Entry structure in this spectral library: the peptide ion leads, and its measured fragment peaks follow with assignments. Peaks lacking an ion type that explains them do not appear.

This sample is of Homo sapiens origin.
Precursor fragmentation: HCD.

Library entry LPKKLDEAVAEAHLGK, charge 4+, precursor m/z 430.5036
110.073 62 immonium H
129.104 100 y1-H2O
130.088 35 y1-NH3
147.115 48 y1
183.152 66 a2
204.137 33 y2
211.147 16 b2
227.645 8 y4(2+)
263.164 13 y5(2+)
316.117 14 DEA internal
317.222 44 y3
322.192 14 AHL internal
338.149 11 EAH internal
348.232 9 b6(2+)
363.206 14 y7(2+)
409.190 16 AEAH internal
448.272 13 b8(2+)
454.283 29 y4
525.322 41 y5
533.326 9 b10(2+)
636.356 11 y6-H2O
654.364 37 y6
690.888 11 y13(2+)
707.388 10 y7-H2O
725.404 93 y7
824.473 20 y8
ID confidence: almost certain, 99%

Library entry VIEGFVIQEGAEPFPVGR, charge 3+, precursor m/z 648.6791
120.081 21 immonium F
175.119 13 y1
185.165 28 a2
201.087 4 AE internal
205.099 6 GF internal
213.160 14 b2
214.635 9 y4(2+)
217.133 17 PF-CO internal
232.141 4 y2
242.150 3 IQ internal
245.129 10 PF internal
258.108 10 QE internal
304.166 6 GFV internal
315.128 5 QEG internal
334.141 7 EGF internal
336.695 11 y6(2+)
428.262 37 y4
433.209 8 EGFV internal
528.279 3 b5-H2O
546.295 13 b5
575.333 9 y5
645.364 15 b6
672.382 100 y6
758.444 3 b7
801.420 13 y7
872.462 3 y8
929.482 18 y9
1058.526 8 y10
ID confidence: almost certain, 99%

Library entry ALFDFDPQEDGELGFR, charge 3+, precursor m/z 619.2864
120.081 49 immonium F
157.134 96 a2
175.120 14 y1
185.129 60 b2
187.071 6 GE internal
226.118 16 PQ internal
263.103 33 FD internal
355.163 11 PQE internal
379.210 93 y3
447.225 33 b4
470.188 15 DPQE internal
492.294 90 y4
525.195 56 FDFD internal
565.271 32 y10-H2O(2+)
565.761 39 y10-NH3(2+)
574.273 100 y10(2+)
631.786 17 y11(2+)
678.359 65 y6
709.322 55 b6
793.385 76 y7
836.363 11 y14(2+)
904.411 14 y8-H2O
922.428 86 y8
934.427 14 b8
1147.541 16 y10
ID confidence: almost certain, 99%

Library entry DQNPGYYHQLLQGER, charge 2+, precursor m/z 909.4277
136.075 7 immonium Y
175.118 9 y1
244.092 29 b2
318.143 6 PGY internal
341.107 3 b3-NH3
358.134 11 b3
361.182 13 y3
489.241 13 y4
495.181 3 b5-NH3
602.325 14 y5
675.270 3 b6
715.405 17 y6
721.867 3 y12-H2O(2+)
722.346 4 y12-NH3(2+)
730.864 100 y12(2+)
779.377 3 y13-NH3(2+)
787.889 23 y13(2+)
843.465 22 y7
851.913 8 y14(2+)
900.907 18 prec-NH3(2+)
980.524 39 y8
1143.586 36 y9
1306.641 10 y10
1329.626 3 b11
1330.629 3 b11 iso1
1363.682 10 y11
1460.721 28 y12
ID confidence: almost certain, 99%

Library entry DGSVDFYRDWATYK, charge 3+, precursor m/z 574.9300
120.081 41 immonium F
129.102 55 y1-H2O
130.086 31 y1-NH3
136.076 100 immonium Y
145.061 32 a2
147.113 46 y1
159.092 13 immonium W
159.112 24 SV-CO internal
173.056 37 b2
187.108 7 SV internal
232.092 9 a3
242.077 19 b3-H2O
260.088 18 b3
310.176 31 y2
411.223 12 y3
551.767 10 y8(2+)
625.303 36 y9(2+)
668.339 9 y5
673.813 9 y10-H2O(2+)
682.817 57 y10(2+)
732.350 18 y11(2+)
775.865 16 y12(2+)
ID confidence: almost certain, 99%